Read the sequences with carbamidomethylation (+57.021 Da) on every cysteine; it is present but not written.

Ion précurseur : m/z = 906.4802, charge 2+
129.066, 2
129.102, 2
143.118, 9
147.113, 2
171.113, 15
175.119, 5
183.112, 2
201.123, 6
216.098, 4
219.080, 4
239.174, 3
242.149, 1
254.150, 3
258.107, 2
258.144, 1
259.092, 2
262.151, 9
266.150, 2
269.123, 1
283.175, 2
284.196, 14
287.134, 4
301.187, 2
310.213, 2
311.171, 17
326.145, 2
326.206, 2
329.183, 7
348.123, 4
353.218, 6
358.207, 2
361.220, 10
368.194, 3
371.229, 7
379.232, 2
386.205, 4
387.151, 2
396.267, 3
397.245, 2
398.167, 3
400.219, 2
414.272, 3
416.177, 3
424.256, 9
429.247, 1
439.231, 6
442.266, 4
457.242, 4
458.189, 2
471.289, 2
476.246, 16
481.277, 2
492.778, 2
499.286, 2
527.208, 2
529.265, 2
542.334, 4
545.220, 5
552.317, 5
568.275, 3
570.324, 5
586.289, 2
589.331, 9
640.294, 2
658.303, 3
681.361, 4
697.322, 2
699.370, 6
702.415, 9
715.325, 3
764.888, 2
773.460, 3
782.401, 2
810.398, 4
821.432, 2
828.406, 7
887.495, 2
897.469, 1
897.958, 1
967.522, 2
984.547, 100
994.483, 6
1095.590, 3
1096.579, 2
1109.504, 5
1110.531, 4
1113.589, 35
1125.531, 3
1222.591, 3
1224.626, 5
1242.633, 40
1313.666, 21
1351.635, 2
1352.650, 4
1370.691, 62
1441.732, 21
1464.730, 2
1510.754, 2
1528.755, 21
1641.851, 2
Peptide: GILSAGAEEPNALIDVSR (prob. 0.99)
Modifications: none | Monoisotopic mass: 1810.9425 Da | Mass error: +1.9 ppm | Matched intensity: 77% | Bond coverage: 15 of 17 | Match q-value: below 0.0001 | Measured neutral mass: 1810.946 Da | Residues whose order the peaks leave open: G1-I2, N11-A12
Ion assignments: y1 175.119, y2 262.151, y3 361.220, y4 476.246, y5 589.331, y6 702.415, y8 887.495, y9 984.547, y9²⁺ 492.778, y10 1113.589, y11 1242.633, y12 1313.666, y13 1370.691, y14 1441.732, y15 1528.755, y15²⁺ 764.888, y16 1641.851, y16²⁺ 821.432, b2 171.113, b3 284.196, b4 371.229, b5 442.266, b6 499.286, b7 570.324, b8 699.370, b9 828.406, y9-NH3 967.522, y11-H2O 1224.626, y15-H2O 1510.754, b4-H2O 353.218, b5-H2O 424.256, b6-H2O 481.277, b7-H2O 552.317, b8-H2O 681.361, b9-H2O 810.398, a2 143.118, a5 414.272, a7 542.334, p-H2O²⁺ 897.469, p-NH3²⁺ 897.958, internal AG 129.066, internal LS-H2O 183.112, internal LS 201.123, internal SAG 216.098, internal GAE 258.107, internal EE 259.092, internal SAGA 287.134, internal LSAG 329.183, internal GAEE 387.151

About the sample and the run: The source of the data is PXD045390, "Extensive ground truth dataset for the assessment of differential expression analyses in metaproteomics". enzyme=trypsin. These are HCD spectra acquired on Orbitrap Exploris 480.